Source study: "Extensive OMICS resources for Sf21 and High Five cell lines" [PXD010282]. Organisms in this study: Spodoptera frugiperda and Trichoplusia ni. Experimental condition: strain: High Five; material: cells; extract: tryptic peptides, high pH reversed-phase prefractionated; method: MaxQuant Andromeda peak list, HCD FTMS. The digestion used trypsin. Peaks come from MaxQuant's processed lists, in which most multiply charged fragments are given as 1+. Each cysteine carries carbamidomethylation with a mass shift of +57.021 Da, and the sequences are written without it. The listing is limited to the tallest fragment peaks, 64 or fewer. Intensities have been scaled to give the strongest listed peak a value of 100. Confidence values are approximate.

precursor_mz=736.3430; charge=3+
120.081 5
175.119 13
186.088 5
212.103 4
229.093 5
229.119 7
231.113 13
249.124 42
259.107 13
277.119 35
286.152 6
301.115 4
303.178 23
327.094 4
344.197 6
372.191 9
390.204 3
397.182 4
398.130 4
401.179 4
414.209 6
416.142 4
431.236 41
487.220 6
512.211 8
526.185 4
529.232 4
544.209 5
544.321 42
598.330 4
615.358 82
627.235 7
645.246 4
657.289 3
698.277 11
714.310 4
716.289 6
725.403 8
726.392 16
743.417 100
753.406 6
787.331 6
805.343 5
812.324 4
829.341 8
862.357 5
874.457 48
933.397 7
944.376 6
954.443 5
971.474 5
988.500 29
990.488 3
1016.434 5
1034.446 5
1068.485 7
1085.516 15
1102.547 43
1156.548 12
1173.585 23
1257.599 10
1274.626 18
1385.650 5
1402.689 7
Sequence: EFIDN[Deamidated]GGAGATANNMQALQQR
Reliability: 0.95
PTMs: deamidation on N5
Chemical formula: C90H143N29O34S
Precursor error: -0.1 ppm
Order not shown by the fragments: E1-F2, D4-A8
Interpreted peaks:
120.081: imm. F
175.119: y1
186.088: int. AN
229.093: int. NN
229.119: int. ID
249.124: a2
259.107: b2-H2O
277.119: b2
286.152: y2-NH3
301.115: int. N[Deamidated]GGA
303.178: y2
372.191: b3-H2O
390.204: b3
401.179: int. TANN
414.209: y3-NH3
431.236: y3
487.220: b4-H2O
544.321: y4
598.330: y5-NH3
615.358: y5
716.289: b7-H2O
726.392: y6-NH3
743.417: y6
787.331: b8-H2O
805.343: b8
862.357: b9
874.457: y7
933.397: b10
971.474: y8-NH3
988.500: y8
1016.434: b11-H2O
1034.446: b11
1085.516: y9-NH3
1102.547: y9
1156.548: y10-NH3
1173.585: y10
1257.599: y11-NH3
1274.626: y11
1385.650: y13-NH3
1402.689: y13